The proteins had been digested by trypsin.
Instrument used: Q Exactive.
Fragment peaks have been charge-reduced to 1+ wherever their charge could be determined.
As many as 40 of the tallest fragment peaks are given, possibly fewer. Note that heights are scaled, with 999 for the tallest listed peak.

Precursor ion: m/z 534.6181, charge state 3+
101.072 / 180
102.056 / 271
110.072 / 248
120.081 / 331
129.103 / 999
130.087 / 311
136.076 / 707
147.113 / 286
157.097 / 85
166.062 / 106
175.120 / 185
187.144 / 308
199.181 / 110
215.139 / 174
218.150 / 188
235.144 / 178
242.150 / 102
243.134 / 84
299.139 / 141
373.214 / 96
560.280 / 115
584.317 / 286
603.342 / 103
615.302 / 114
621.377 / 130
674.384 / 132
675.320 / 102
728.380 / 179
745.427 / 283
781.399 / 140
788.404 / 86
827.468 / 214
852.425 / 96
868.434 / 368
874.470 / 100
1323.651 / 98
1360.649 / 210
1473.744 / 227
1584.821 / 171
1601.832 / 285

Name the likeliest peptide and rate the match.
KLEDELEAAKQEAK
Confidence: 99%
Also possible: n/a

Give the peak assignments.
{"Imm-Q": 101.07, "Imm-E": 102.06, "y1-18": 129.10, "y1-17": 130.09, "y1": 147.11, "y2": 218.15, "y7^2": 373.21, "y5": 603.34, "b5": 615.30, "y6": 674.38, "b6": 728.38, "y7": 745.43, "y8": 874.47, "y12": 1360.65, "y13": 1473.74, "prec": 1601.83}

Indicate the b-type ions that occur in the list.
b5 and b6.